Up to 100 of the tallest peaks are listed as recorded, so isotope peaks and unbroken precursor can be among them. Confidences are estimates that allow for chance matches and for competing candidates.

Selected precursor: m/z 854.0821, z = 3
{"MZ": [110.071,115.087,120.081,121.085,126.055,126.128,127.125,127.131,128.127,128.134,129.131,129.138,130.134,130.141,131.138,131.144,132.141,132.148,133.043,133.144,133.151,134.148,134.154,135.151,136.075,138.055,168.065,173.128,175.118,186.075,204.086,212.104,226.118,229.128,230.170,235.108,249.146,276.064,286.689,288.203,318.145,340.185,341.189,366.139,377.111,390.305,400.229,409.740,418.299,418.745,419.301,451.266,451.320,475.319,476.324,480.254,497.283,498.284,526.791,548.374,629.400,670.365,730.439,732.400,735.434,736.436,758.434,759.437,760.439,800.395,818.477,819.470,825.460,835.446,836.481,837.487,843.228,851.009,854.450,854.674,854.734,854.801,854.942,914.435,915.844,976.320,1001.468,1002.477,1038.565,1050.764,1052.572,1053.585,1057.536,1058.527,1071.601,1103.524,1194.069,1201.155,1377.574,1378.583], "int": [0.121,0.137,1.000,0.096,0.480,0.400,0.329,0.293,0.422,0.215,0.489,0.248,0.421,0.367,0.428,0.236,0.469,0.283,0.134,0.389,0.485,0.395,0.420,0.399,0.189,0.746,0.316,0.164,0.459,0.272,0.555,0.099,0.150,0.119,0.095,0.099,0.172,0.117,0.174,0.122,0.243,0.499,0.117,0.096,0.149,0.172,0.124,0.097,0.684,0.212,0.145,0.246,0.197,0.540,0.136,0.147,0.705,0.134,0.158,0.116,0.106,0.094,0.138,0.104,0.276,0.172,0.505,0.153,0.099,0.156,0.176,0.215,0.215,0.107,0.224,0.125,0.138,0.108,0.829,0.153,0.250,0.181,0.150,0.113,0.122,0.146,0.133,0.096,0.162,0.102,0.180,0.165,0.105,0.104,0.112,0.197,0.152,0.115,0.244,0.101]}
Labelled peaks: 175.118 is y1 +R, 288.203 is y2 +I, 451.266 is y3 +Y, 800.395 is y6 +FSD, 914.435 is y7 +N, 1001.468 is y8 +S, 1377.574 is y11 +C[+57.0215]DT, 418.299 is b1 +[+304.2071]-L, 475.319 is b2 +G, 735.434 is b4 +PY, 836.481 is b5 +T, 818.477 is b5-H2O, 1052.572 is b7-H2O, 390.305 is a1, 318.145 is internal GPY, 377.111 is internal C[+57.0215]DT, 120.081 is immonium F, 133.043 is immonium C(cam), 136.075 is immonium Y, 126.128 is tag reporter, 127.125 is tag reporter, 127.131 is tag reporter, 128.127 is tag reporter, 128.134 is tag reporter, 129.131 is tag reporter, 129.138 is tag reporter, 130.134 is tag reporter, 130.141 is tag reporter, 131.138 is tag reporter, 131.144 is tag reporter, 132.141 is tag reporter, 132.148 is tag reporter, 133.144 is tag reporter, 133.151 is tag reporter, 134.148 is tag reporter, 134.154 is tag reporter, 135.151 is tag reporter, 121.085 is immonium F 13C, 419.301 is b1 13C, 476.324 is b2 13C, 736.436 is b4 13C, 837.487 is b5 13C, 1002.477 is y8 13C, 1378.583 is y11 13C
Top hit: [+304.2071]-LGPYTFSIC[+57.0215]DTSNFSDYIR
Estimated confidence: 99%
Modified residues: a TMTpro tag on the N-terminus and carbamidomethylation on C9
Formula: C109[13C]7H171N25[15N]2O36S
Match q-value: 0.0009
Species: Homo sapiens
Termini: one end was not made by the enzyme

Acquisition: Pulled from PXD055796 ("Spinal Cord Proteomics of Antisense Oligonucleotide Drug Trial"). The sample was obtained from Homo sapiens. Recorded for this sample: run type: fraction series; material: spinal cord tissue; extract: high-pH reversed-phase peptide fraction; fraction: 06. Proteins were cut into peptides with trypsin. Acquisition details: instrument Orbitrap Astral, fragmentation HCD.